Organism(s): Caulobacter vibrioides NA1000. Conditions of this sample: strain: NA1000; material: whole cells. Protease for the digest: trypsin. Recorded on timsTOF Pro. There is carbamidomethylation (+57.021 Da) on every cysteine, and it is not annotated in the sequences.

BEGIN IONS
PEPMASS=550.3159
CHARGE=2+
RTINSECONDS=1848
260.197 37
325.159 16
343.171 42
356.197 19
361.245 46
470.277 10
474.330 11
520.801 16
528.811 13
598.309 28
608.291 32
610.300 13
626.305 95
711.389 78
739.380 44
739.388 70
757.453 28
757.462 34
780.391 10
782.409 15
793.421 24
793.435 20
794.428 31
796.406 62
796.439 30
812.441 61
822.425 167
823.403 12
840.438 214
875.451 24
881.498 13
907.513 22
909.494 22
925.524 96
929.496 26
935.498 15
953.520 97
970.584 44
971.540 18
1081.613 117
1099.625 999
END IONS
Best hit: EGRPWLTIK 0.99
Elemental formula: C51H82N14O13
Monoisotopic mass: 1098.6186 Da
Precursor mass error: -1.2 ppm
Matched intensity: 79%
Bonds covered: 6 of 8
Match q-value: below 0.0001
Protein match: Riboflavin biosynthesis protein RibD (CCNA_00929, A0A0H3C5Y7)
Taxon: Caulobacter vibrioides
Precursor neutral mass: 1098.617 Da
Annotated peaks: 260.197 y2, 361.245 y3, 474.330 y4, 757.462 y6, 970.584 y8, 343.171 b3, 626.305 b5, 739.388 b6, 840.438 b7, 953.520 b8, 325.159 b3-H2O, 608.291 b5-H2O, 822.425 b7-H2O, 823.403 b7-NH3, 598.309 a5, 711.389 a6, 812.441 a7, 925.524 a8, 1099.625 precursor